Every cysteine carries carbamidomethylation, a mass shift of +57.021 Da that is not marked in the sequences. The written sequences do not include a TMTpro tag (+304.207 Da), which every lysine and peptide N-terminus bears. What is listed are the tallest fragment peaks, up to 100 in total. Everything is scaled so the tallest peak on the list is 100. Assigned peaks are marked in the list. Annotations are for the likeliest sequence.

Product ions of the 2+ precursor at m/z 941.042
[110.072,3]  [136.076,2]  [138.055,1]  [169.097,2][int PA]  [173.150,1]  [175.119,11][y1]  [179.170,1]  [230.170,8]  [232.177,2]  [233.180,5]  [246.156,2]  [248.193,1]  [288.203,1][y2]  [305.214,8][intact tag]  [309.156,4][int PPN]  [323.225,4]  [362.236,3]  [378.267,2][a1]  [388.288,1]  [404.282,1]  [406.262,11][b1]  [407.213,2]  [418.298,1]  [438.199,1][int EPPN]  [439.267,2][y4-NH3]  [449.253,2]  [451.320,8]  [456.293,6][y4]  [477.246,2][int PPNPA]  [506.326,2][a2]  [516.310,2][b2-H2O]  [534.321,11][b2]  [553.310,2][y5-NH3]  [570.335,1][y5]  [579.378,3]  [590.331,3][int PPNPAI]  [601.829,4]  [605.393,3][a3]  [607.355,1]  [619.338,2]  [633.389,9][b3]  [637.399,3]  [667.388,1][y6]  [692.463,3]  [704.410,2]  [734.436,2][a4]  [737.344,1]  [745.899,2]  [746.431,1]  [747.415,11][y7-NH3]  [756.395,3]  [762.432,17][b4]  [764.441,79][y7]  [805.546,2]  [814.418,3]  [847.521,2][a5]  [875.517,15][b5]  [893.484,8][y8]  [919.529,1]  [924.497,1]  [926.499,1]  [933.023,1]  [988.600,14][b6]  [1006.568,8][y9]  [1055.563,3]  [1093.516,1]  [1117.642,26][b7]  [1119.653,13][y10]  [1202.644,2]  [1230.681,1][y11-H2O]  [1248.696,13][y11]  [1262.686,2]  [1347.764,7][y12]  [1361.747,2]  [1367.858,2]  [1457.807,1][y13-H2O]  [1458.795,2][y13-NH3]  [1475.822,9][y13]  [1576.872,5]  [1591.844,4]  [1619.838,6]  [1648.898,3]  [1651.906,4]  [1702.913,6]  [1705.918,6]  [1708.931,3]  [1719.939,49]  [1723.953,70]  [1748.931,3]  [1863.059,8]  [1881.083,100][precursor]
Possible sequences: {"TQVELIEPPNPAIR": "99%"}
PTMs: only the fixed ones
Elemental formula: C78[13C]7H142N20[15N]2O25
Calculated monoisotopic mass: 1880.0692 Da
Explained intensity: 61%
Backbone bonds with an ion: 12 of 13
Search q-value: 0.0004
Protein match: Glycogen [starch] synthase (GYS1, A0A9F2R4E9)
Species: Python bivittatus
Precursor neutral mass: 1880.069 Da
Order taken from the database: P11-A12

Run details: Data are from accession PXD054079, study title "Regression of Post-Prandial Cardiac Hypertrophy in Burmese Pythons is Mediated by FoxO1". Sample source (organism): Python bivittatus. Conditions of this sample: material: heart ventricle tissue; mixed: pooled feeding timepoints (TMT multiplex). Digestion: trypsin. Measured on Q Exactive HF-X. Peaks come from MaxQuant's processed lists, in which most multiply charged fragments are given as 1+.